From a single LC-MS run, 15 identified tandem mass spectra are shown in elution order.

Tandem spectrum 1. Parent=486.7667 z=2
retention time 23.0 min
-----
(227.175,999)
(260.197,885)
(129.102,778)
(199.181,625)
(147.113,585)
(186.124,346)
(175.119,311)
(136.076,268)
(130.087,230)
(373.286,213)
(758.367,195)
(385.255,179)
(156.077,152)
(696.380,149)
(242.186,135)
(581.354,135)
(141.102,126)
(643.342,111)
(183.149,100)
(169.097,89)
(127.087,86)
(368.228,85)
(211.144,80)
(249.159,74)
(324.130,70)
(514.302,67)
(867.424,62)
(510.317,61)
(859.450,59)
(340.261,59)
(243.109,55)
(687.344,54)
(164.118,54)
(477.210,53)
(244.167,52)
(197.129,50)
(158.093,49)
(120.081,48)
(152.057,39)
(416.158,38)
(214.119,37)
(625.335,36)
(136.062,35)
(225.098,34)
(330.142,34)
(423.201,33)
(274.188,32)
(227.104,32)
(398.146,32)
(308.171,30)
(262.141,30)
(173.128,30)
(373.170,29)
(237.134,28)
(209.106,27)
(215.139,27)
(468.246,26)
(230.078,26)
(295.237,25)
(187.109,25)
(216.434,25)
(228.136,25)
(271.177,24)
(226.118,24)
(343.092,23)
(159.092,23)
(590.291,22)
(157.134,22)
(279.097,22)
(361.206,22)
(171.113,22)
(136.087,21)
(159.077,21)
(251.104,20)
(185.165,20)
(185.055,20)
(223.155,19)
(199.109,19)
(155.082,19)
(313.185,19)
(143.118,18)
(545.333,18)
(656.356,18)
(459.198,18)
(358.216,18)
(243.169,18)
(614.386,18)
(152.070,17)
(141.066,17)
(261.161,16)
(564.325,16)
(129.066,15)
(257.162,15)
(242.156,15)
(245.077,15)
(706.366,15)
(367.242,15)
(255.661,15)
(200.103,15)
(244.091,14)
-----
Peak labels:
y1 +R	175.119
y2 +V	274.188
y4 +HV	510.317
y4^2	255.661
y5 +A	581.354
y6 +D	696.380
y7 +Y	859.450
y1-NH3	158.093
y2-NH3	257.162
y5-NH3	564.325
a2	249.159
immonium Y	136.076
Proposed peptide: IYDAHVVR - good, 90%
Elemental formula: C44H69N13O12
Order not fixed by the main ion series: H5-V6
Probable co-eluting peptide: NVDEEPIR (2+), giving b2 214.119, y3 385.255, y4 514.302, y5 643.342, y6 758.367

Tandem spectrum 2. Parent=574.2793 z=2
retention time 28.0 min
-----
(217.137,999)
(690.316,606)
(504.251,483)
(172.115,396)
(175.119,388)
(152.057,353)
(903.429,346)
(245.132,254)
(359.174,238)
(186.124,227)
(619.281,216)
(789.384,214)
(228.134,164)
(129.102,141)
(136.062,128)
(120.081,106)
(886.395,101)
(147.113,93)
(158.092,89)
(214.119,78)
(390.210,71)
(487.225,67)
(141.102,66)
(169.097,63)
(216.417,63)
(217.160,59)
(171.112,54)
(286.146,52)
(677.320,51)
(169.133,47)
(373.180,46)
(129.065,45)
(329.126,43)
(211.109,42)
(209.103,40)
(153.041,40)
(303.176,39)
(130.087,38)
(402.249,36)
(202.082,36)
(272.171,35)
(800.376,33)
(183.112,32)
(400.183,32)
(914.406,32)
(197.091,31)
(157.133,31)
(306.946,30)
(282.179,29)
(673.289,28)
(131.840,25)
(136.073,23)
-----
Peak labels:
y1 +R	175.119
y3 +GA	303.176
y4 +S	390.210
y5 +N	504.251
y6 +D	619.281
y7 +A	690.316
y8 +V	789.384
y9 +N	903.429
b2 +ML	245.132
b3 +N	359.174
y1-NH3	158.092
y4-NH3	373.180
y5-NH3	487.225
y7-NH3	673.289
y9-NH3	886.395
a2	217.137
int(GA)	129.065
int(VA)	171.112
int(NV-CO)	186.124
int(NS)	202.082
int(NV)	214.119
int(LN)	228.134
int(NVAD)	400.183
Proposed peptide: MLNVADNSGAR - firm, 99%
Elemental formula: C45H78N16O17S
Order not fixed by the main ion series: M1-L2, G9-A10

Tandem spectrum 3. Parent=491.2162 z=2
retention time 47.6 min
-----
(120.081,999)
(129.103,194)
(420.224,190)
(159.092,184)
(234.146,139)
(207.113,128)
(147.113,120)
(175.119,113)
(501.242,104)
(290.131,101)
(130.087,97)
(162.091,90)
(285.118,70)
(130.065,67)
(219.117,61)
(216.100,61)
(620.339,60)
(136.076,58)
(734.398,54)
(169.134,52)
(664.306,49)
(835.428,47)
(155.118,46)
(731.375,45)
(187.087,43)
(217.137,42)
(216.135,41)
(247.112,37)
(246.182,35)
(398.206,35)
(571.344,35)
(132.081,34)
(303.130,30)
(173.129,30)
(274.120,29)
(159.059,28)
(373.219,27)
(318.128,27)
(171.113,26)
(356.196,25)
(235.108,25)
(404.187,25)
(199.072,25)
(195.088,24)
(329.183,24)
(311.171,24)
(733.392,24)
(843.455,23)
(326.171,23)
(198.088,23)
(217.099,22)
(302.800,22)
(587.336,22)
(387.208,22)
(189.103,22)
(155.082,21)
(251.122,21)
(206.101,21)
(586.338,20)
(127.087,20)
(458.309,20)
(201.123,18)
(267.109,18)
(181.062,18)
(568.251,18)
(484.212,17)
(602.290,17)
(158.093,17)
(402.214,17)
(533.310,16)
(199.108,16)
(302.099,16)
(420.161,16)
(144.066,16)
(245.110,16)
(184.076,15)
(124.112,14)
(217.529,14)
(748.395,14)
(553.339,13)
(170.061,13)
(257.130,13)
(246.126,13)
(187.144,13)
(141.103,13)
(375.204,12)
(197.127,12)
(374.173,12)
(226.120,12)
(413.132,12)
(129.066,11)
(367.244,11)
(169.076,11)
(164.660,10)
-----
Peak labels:
y1 +R	175.119
y4 +GGD	404.187
y5 +P	501.242
y5^2	251.122
y6 +Y	664.306
b2 +MW	318.128
y1-NH3	158.093
y5-NH3	484.212
a2	290.131
immonium Y	136.076
immonium W	159.092
Proposed peptide: MWYPGGDR - good, 95%
Elemental formula: C44H60N12O12S
Order not fixed by the main ion series: M1-W2, G5-D7
Probable co-eluting peptide: FSQSIWSK (2+), giving y1 147.113, y2 234.146, b2 235.108, y3 420.224, y4 533.310, y5 620.339, y6 748.395, y7 835.428

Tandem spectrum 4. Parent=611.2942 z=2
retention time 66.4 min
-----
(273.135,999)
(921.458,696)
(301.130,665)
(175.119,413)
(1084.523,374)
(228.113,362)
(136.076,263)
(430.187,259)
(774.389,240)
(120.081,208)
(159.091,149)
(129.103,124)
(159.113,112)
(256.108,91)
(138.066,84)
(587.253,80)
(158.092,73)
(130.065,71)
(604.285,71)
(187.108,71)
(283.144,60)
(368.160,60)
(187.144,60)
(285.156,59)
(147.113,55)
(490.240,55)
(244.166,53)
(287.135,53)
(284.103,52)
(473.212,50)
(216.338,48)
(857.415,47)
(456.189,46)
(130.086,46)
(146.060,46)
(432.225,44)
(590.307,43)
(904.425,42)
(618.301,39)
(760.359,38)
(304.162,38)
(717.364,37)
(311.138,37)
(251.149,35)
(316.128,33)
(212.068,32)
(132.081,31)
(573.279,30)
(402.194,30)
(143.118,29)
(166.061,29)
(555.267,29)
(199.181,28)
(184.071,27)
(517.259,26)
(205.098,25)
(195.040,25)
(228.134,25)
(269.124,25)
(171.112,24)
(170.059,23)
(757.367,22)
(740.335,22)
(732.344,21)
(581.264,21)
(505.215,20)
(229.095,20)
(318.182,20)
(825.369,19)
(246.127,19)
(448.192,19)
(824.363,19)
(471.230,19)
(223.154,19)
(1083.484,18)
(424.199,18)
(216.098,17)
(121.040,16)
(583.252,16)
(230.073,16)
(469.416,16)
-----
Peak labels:
y1 +R	175.119
y2 +E	304.162
y3 +W	490.240
y4 +N	604.285
y5 +I	717.364
y6 +G	774.389
y7 +F	921.458
y8 +Y	1084.523
b2 +HY	301.130
b3 +F	448.192
b4 +G	505.215
b5 +I	618.301
b6 +N	732.344
y1-NH3	158.092
y2-NH3	287.135
y3-NH3	473.212
y4-NH3	587.253
y6-NH3	757.367
y7-NH3	904.425
b3-H2O	430.187
a2	273.135
a5	590.307
int(GI-CO)	143.118
int(GI)	171.112
int(FG)	205.098
int(IN)	228.134
int(YF-CO)	283.144
int(GIN)	285.156
int(YF)	311.138
int(WE)	316.128
int(FGI)	318.182
int(YFG)	368.160
int(FGIN)	432.225
immonium F	120.081
immonium Y	136.076
immonium W	159.091
Proposed peptide: HYFGINWER - firm, 99%
Elemental formula: C58H76N16O14
Order not fixed by the main ion series: none

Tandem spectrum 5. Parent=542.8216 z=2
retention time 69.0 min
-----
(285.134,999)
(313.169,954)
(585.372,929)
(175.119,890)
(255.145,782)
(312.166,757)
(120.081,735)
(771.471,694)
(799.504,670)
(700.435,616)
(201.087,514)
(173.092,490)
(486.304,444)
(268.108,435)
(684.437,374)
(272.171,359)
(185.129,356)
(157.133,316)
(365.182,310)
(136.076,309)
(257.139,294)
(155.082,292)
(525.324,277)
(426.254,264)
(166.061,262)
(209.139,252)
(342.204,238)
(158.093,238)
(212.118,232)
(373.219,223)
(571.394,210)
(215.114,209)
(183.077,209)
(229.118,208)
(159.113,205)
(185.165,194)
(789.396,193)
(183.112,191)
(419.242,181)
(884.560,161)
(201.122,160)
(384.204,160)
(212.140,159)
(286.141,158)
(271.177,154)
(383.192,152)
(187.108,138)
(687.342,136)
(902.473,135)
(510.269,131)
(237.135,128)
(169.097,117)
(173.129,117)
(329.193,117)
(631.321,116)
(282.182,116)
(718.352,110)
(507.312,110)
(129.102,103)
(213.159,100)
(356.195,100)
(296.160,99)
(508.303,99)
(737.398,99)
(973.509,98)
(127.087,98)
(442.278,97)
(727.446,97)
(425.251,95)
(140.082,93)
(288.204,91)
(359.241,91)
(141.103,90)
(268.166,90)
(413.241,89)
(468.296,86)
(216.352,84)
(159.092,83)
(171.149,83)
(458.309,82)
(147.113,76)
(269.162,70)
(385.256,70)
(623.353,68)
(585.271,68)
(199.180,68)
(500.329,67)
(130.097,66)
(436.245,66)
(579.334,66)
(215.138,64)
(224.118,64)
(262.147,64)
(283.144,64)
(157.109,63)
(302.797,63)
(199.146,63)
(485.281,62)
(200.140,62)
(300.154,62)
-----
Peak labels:
y1 +R	175.119
y2 +P	272.171
y3 +T	373.219
y4 +L	486.304
y5 +V	585.372
y6 +V	684.437
y7 +S	771.471
y8 +L	884.560
b2 +EA	201.087
y1-H2O	157.109
y1-NH3	158.093
y2-NH3	255.145
y3-NH3	356.195
y4-H2O	468.296
b2-H2O	183.077
b3-H2O	296.160
b4-H2O	383.192
a2	173.092
Proposed peptide: EALSVVLTPR - firm, 99%
Elemental formula: C48H85N13O15
Order not fixed by the main ion series: E1-A2
Probable co-eluting peptide: FHVEIVAIR (2+), giving b2 285.134, y2 288.204, y3 359.241, b3 384.204, y4 458.309, y5 571.394, y6 700.435, y7 799.504

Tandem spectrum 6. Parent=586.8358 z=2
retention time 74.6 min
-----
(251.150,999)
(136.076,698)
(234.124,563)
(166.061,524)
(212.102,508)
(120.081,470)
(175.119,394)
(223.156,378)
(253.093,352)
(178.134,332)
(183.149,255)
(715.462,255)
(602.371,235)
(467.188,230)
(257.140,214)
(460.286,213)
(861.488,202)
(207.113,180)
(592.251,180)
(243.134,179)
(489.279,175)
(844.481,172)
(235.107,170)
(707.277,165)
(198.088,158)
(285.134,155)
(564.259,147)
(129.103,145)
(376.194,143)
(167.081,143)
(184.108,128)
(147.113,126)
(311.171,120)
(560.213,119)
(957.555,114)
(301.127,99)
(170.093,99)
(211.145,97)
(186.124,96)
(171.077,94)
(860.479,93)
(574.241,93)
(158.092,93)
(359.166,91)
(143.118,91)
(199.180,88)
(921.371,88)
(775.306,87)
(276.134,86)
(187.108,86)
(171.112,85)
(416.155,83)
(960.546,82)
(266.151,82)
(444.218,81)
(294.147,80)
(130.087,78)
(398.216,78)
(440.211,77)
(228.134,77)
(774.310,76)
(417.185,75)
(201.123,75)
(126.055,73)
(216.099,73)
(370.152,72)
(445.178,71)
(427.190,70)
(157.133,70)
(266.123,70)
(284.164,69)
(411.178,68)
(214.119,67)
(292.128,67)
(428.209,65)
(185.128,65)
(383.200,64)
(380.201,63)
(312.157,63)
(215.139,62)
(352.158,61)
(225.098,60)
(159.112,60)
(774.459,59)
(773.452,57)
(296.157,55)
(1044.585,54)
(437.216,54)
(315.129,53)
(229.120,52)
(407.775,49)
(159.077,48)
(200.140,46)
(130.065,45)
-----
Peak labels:
y1 +R	175.119
y3 +NS	376.194
y4 +I	489.279
y5 +L	602.371
y7 +EL	844.481
y8 +I	957.555
y9 +S	1044.585
b2 +QS	216.099
y1-NH3	158.092
y3-NH3	359.166
b2-H2O	198.088
b3-H2O	311.171
b3-NH3	312.157
b4-H2O	440.211
Proposed peptide: QSIELLINSR - good, 90%
Elemental formula: C50H89N15O17
Order not fixed by the main ion series: E4-L5, N8-S9

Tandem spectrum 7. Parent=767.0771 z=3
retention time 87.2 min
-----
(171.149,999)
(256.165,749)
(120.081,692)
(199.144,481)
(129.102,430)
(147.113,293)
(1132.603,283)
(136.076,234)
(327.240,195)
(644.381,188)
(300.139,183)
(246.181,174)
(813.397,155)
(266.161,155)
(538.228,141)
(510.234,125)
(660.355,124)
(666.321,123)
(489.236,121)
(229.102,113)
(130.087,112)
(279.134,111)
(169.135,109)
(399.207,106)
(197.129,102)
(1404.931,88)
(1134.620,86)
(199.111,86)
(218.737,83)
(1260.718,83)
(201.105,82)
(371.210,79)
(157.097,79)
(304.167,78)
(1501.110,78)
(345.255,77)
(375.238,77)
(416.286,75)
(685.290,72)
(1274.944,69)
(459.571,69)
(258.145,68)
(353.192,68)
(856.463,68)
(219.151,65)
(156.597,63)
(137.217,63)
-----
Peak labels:
y1 +K	147.113
y2 +V	246.181
y4 +AV	416.286
y6 +PM	644.381
y10	1132.603
b2 +VV	199.144
b3 +G	256.165
y1-H2O	129.102
y1-NH3	130.087
y3-H2O	327.240
a2	171.149
int(VG)	157.097
int(PV-CO)	169.135
int(PV)	197.129
int(PM-CO)	201.105
int(PM)	229.102
int(HK)	266.161
int(PMA)	300.139
int(GVF)	304.167
int(SHK)	353.192
int(PMAV)	399.207
int(PVEY)	489.236
int(PTDSH)	538.228
int(PTDSHK)	666.321
immonium F	120.081
immonium Y	136.076
Proposed peptide: VVGVFPTDSHKPVEYPMAVVK - good, 90%
Elemental formula: C107H167N25O29S
Order not fixed by the main ion series: V4-K11, P12-Y15, P16-M17, A18-V19

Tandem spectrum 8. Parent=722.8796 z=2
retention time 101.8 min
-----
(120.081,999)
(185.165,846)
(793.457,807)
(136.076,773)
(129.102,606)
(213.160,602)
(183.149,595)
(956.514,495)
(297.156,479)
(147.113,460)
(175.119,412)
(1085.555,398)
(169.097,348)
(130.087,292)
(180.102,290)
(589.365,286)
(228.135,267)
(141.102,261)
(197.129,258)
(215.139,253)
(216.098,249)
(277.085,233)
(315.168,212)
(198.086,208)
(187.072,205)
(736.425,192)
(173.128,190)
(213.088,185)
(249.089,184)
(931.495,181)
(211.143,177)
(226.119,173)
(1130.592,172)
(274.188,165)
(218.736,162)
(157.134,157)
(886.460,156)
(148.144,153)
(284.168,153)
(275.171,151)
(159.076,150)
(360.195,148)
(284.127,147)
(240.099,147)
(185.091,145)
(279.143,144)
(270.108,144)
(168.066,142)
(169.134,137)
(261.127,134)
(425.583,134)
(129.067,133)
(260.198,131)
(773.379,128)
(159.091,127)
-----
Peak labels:
y1 +R	175.119
y2 +V	274.188
y5 +TTI	589.365
y6 +F	736.425
y7 +G	793.457
y8 +Y	956.514
y9 +E	1085.555
b2 +VL	213.160
b3 +M[+15.9949]	360.195
a2	185.165
immonium F	120.081
immonium Y	136.076
Proposed peptide: VLM[+15.9949]EYGFTTIVR - firm, 99%
Elemental formula: C66H105N15O19S
Order not fixed by the main ion series: V1-L2, T8-I10

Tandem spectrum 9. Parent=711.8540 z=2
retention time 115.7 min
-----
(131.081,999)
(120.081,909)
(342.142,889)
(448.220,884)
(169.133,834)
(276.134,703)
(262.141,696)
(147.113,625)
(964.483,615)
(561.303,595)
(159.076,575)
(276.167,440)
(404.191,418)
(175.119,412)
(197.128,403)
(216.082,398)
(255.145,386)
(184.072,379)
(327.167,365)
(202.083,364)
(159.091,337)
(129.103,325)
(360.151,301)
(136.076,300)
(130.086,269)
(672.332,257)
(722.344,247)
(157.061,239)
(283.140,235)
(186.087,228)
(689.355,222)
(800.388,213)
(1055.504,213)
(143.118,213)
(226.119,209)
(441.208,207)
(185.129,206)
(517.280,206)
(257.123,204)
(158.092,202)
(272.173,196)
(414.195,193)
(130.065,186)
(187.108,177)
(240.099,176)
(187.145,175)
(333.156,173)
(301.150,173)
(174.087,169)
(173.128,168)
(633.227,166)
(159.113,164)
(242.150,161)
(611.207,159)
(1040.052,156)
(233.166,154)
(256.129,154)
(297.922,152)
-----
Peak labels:
y1 +K	147.113
y2 +D	262.141
y3 +W	448.220
y4 +L	561.303
y5 +Q	689.355
y7 +FQ	964.483
b2 +SA	159.076
b4 +NS	360.151
y1-H2O	129.103
y1-NH3	130.086
y5-NH3	672.332
y6-NH3	800.388
b4-H2O	342.142
b5-H2O	441.208
a2	131.081
int(AN-CO)	158.092
int(SV-CO)	159.113
int(NS-CO)	174.087
int(NS-H2O)	184.072
int(AN)	186.087
int(SV)	187.108
int(NS)	202.083
int(QL)	242.150
int(QQ)	257.123
int(FQ)	276.134
int(NSV-H2O)	283.140
int(NSV)	301.150
int(FQQ)	404.191
int(FQQL)	517.280
immonium F	120.081
immonium W	159.091
Proposed peptide: SANSVFQQLWDK - firm, 99%
Elemental formula: C64H95N17O20
Order not fixed by the main ion series: S1-A2, N3-S4, F6-Q7

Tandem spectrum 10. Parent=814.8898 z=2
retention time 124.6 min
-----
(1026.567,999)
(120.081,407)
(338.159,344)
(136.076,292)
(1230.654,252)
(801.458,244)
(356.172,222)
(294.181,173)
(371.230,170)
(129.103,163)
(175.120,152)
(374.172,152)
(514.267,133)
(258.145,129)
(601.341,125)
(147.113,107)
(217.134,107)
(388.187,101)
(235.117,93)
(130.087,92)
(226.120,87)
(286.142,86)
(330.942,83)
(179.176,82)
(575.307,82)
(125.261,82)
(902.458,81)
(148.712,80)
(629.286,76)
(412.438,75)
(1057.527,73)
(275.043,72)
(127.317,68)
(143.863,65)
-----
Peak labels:
y1 +K	147.113
y2 +F	294.181
y4 +GY	514.267
b3 +AFH	356.172
y1-H2O	129.103
y1-NH3	130.087
b3-H2O	338.159
int(PFE)	374.172
immonium F	120.081
immonium Y	136.076
Proposed peptide: AFHPFESIADGYFK - good, 90%
Elemental formula: C79H105N17O21
Order not fixed by the main ion series: A1-H3, P4-D10, G11-Y12

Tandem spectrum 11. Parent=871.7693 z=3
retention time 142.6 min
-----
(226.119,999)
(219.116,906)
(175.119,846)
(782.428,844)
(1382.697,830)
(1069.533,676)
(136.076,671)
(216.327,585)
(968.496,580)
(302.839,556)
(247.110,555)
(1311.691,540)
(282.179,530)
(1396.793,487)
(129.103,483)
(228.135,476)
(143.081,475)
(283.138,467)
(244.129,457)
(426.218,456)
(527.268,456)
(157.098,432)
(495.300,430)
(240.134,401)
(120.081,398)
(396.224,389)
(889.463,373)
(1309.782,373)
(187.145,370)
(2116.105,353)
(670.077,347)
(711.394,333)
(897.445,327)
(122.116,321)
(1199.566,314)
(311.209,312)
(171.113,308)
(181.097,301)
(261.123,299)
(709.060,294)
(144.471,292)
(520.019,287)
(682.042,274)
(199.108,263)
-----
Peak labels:
y1 +R	175.119
y3 +HN	426.218
y4 +T	527.268
y6 +AL	711.394
y7 +A	782.428
y8 +D	897.445
y9 +A	968.496
y10 +T	1069.533
y12 +LE	1311.691
y13 +A	1382.697
b2 +AA	143.081
b3 +T	244.129
b3-H2O	226.119
b5-H2O	396.224
b6-H2O	495.300
int(GV-CO)	129.103
int(GV)	157.098
int(IG)	171.113
int(GVA)	228.135
Proposed peptide: AATIGVAMGSGTDVALETADAALTHNR - good, 90%
Elemental formula: C108H181N33O40S
Order not fixed by the main ion series: I4-V14, L16-E17, A22-L23, H25-N26

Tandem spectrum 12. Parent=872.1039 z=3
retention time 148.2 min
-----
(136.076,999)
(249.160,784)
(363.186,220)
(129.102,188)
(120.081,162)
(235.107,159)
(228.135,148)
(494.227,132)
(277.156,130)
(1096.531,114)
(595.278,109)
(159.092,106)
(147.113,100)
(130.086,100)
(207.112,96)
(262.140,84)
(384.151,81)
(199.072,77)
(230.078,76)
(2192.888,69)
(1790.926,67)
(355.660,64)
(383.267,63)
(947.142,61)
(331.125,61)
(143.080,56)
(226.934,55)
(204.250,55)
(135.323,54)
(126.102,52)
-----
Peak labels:
y1 +K	147.113
y2 +D	262.140
y3 +T	363.186
y4 +M	494.227
y5 +T	595.278
b2 +YI	277.156
y1-H2O	129.102
y1-NH3	130.086
a2	249.160
int(IN)	228.135
int(ND)	230.078
int(NDT)	331.125
immonium F	120.081
immonium Y	136.076
immonium W	159.092
Proposed peptide: YINDTAFALGWRPSLSQVTMTDK - good, 90%
Elemental formula: C117H180N30O36S
Order not fixed by the main ion series: Y1-I2, N3-V18

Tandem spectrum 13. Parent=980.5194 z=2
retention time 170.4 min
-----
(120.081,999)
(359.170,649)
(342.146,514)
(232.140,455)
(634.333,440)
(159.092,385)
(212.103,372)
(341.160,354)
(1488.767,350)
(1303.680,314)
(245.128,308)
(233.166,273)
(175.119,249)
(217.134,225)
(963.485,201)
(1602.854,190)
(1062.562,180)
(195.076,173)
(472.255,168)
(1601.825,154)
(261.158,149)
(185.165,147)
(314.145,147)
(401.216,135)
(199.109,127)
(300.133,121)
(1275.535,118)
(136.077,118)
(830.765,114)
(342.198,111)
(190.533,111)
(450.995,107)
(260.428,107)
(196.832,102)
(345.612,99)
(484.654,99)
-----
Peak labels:
y1 +R	175.119
y5	634.333
y8 +ITD	963.485
y9 +V	1062.562
y14	1488.767
b2 +NP	212.103
b3 +F	359.170
b4 +I	472.255
b2-NH3	195.076
b3-H2O	341.160
b3-NH3	342.146
int(PF-CO)	217.134
int(FI-CO)	233.166
int(PF)	245.128
int(FI)	261.158
int(NAGA)	314.145
immonium F	120.081
Proposed peptide: NPFINAGAIVITDMLQSR - good, 90%
Elemental formula: C86H142N24O26S
Order not fixed by the main ion series: N1-P2, N5-I9, I11-D13, M14-S17

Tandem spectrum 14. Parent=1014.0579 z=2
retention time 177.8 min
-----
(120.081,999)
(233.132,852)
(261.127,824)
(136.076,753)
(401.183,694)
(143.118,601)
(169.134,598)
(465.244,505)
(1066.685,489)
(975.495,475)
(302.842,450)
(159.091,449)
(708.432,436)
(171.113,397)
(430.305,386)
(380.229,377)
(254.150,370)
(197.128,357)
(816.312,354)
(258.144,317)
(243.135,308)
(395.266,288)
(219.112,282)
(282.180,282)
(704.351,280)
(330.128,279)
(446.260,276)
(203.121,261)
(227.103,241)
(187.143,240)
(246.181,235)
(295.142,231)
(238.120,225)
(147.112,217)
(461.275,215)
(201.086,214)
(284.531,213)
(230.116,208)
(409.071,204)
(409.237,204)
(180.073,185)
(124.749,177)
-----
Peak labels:
y1 +K	147.112
y2 +V	246.181
y4 +AL	430.305
y10	1066.685
b2 +M[+15.9949]L	261.127
b2-CH4SO	197.128
b3-CH4SO	254.150
b4-H2O	401.183
a2	233.132
int(PLA)	282.180
int(PLAL)	395.266
Proposed peptide: M[+15.9949]LGTIDDAQPLALIEALVK - good, 90%
Elemental formula: C90H155N21O29S
Order not fixed by the main ion series: M1-L2, G3-Q9, P10-E15, A16-L17

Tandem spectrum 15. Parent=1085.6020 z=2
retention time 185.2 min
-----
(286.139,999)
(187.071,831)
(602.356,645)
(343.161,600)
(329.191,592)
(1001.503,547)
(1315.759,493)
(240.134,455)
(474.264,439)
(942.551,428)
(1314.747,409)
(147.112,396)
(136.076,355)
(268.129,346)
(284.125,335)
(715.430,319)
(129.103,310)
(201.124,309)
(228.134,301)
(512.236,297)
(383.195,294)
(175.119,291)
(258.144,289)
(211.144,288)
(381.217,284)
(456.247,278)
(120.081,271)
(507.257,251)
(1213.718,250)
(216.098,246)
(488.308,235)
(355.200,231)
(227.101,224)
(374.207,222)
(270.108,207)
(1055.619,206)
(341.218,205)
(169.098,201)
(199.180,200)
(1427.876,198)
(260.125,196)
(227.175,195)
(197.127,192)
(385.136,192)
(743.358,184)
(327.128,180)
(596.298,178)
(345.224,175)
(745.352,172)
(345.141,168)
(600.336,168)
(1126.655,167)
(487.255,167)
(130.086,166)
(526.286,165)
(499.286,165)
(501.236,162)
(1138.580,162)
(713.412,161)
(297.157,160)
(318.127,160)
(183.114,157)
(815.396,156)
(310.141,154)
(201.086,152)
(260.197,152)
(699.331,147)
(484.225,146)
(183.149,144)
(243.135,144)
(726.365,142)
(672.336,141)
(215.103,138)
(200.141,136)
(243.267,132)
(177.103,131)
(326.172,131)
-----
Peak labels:
y1 +K	147.112
y2 +I	260.197
y4 +DL	488.308
y5 +N	602.356
y6 +I	715.430
y8 +NL	942.551
y11 +SAI	1213.718
y12 +T	1314.747
b2 +EG	187.071
b3 +V	286.139
b8	743.358
y1-H2O	129.103
y1-NH3	130.086
b3-H2O	268.129
b4-H2O	381.217
b7-H2O	596.298
a3	258.144
int(SGA)	216.098
int(TSA)	260.125
int(INL)	341.218
int(IND)	343.161
int(SGAE)	345.141
int(LIND)	456.247
y12 13C	1315.759
Proposed peptide: EGVLSGAEITSAINLINDLIK - firm, 99%
Elemental formula: C95H164N24O33
Order not fixed by the main ion series: E1-G2, L4-E8, S11-I13, N14-L15, D18-L19

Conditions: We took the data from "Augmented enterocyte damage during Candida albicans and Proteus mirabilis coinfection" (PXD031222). Organisms in this study: Candida albicans and Proteus mirabilis HI4320. Recorded for this sample: strain: HI4320; medium: KBM cell culture medium; treatment: none (unconditioned medium); time: 5 h. Peptides were produced with trypsin as the protease. Instrument used: Q Exactive HF.